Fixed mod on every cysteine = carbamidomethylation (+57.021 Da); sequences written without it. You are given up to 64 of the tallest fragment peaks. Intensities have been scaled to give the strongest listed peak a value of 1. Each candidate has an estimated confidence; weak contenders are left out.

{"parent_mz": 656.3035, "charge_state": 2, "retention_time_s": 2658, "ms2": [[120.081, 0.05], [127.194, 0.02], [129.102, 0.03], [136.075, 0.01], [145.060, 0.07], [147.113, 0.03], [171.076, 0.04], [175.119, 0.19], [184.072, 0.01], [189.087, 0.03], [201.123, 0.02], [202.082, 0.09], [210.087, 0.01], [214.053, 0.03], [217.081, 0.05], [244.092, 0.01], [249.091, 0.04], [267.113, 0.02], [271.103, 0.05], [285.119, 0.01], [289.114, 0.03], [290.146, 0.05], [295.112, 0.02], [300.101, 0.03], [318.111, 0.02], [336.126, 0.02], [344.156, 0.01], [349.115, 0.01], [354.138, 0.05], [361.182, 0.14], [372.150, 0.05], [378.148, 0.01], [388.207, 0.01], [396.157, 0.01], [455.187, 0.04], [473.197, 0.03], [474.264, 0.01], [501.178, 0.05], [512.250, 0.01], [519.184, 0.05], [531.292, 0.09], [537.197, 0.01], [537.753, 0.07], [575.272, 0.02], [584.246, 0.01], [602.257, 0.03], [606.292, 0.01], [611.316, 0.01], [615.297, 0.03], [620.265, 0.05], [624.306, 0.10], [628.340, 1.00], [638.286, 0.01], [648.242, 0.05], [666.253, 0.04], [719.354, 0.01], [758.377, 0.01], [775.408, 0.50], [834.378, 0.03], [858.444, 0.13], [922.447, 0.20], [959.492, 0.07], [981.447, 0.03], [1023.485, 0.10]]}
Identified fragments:
628.34: y6
775.41: y7
922.45: y8
175.12: y1
361.18: y3
858.44: y8-CH4SO
1023.49: y9
624.31: p-CH4SO++
531.29: y5
202.08: b3
959.49: y9-CH4SO
145.06: b2
372.15: b5-H2O
120.08: F immonium
271.10: b4-H2O
519.18: b6-H2O
290.15: y2
620.27: b7-CH4SO
249.09: internal-TM(+15.99)
171.08: internal-ST-H2O
666.25: b7-H2O
473.20: b6-CH4SO
289.11: b4
189.09: internal-ST
295.11: internal-M(+15.99)F
575.27: y11-H2O++
267.11: internal-M(+15.99)F-CO
388.21: y7++
396.16: internal-TM(+15.99)F
512.25: y9++
474.26: y4
344.16: y3-NH3
758.38: y7-NH3
378.15: internal-TM(+15.99)F-H2O
537.20: b6
611.32: y6-NH3
184.07: b3-H2O
Best hit: SGGSTM(+15.99)FPGIADR
Reliability: very strong
Modifications: oxidation on M6; Monoisotopic mass: 1310.5925 Da; Precursor error: -0.0 ppm; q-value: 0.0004; Cleavage: one end was not made by the enzyme

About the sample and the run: Digestion was done with trypsin. The fragments were produced by HCD.